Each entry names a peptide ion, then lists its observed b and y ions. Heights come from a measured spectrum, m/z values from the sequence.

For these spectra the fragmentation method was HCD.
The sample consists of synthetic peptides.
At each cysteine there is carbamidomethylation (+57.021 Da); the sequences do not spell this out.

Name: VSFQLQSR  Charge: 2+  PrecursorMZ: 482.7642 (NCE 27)
<peaks>
• 175.119 — 17 "y1"
• 187.108 — 37 "b2"
• 262.151 — 18 "y2"
• 334.176 — 2 "b3"
• 389.714 — 43 "y6^2"
• 390.210 — 49 "y3"
• 433.230 — 8 "y7^2"
• 462.235 — 6 "b4"
• 503.294 — 100 "y4"
• 575.319 — 3 "b5"
• 631.352 — 75 "y5"
• 703.377 — 1 "b6"
• 778.421 — 80 "y6"
• 865.453 — 75 "y7"
</peaks>

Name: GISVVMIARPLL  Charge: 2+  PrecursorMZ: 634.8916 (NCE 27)
<peaks>
• 132.102 — 18 "y1"
• 171.113 — 17 "b2"
• 245.186 — 8 "y2"
• 258.145 — 16 "b3"
• 342.239 — 29 "y3"
• 357.213 — 19 "b4"
• 456.282 — 13 "b5"
• 456.789 — 5 "y8^2"
• 498.340 — 26 "y4"
• 569.377 — 45 "y5"
• 587.322 — 13 "b6"
• 682.461 — 51 "y6"
• 813.502 — 100 "y7"
• 912.570 — 82 "y8"
• 927.544 — 38 "b9"
• 1011.638 — 11 "y9"
• 1098.670 — 19 "y10"
</peaks>

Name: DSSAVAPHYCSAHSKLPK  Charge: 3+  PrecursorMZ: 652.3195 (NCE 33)
<peaks>
• 147.113 — 8 "y1"
• 203.066 — 26 "b2"
• 244.166 — 83 "y2"
• 290.098 — 13 "b3"
• 355.221 — 3 "y6^2"
• 357.250 — 18 "y3"
• 361.135 — 26 "b4"
• 460.204 — 10 "b5"
• 485.345 — 4 "y4"
• 531.241 — 1 "b6"
• 572.377 — 8 "y5"
• 595.803 — 7 "y10^2"
• 664.332 — 41 "y11^2"
• 709.436 — 4 "y6"
• 712.859 — 100 "y12^2"
• 748.377 — 45 "y13^2"
• 780.473 — 2 "y7"
• 797.912 — 30 "y14^2"
• 833.430 — 21 "y15^2"
• 867.505 — 3 "y8"
• 876.946 — 21 "y16^2"
• 1027.535 — 10 "y9"
• 1190.599 — 15 "y10"
• 1327.658 — 4 "y11"
• 1424.710 — 5 "y12"
</peaks>

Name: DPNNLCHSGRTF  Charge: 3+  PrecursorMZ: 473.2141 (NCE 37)
<peaks>
• 166.086 — 14 "y1"
• 213.087 — 8 "b2"
• 267.134 — 5 "y2"
• 327.130 — 3 "b3"
• 352.677 — 35 "y6^2"
• 423.235 — 1 "y3"
• 432.693 — 36 "y7^2"
• 441.173 — 4 "b4"
• 480.257 — 37 "y4"
• 489.235 — 11 "y8^2"
• 546.256 — 10 "y9^2"
• 554.257 — 4 "b5"
• 567.289 — 100 "y5"
• 603.278 — 12 "y10^2"
• 704.347 — 60 "y6"
• 864.378 — 32 "y7"
• 977.462 — 6 "y8"
</peaks>

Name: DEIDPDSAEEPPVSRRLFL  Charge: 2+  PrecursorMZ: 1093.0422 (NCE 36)
<peaks>
• 245.077 — 9 "b2"
• 358.161 — 1 "b3"
• 473.188 — 1 "b4"
• 542.835 — 39 "y9^2"
• 548.355 — 2 "y4"
• 607.356 — 6 "y10^2"
• 671.878 — 2 "y11^2"
• 707.396 — 2 "y12^2"
• 750.912 — 46 "y13^2"
• 808.426 — 1 "y14^2"
• 856.952 — 100 "y15^2"
• 897.419 — 1 "b16^2"
• 914.465 — 1 "y16^2"
• 971.007 — 2 "y17^2"
• 1035.529 — 7 "y18^2"
</peaks>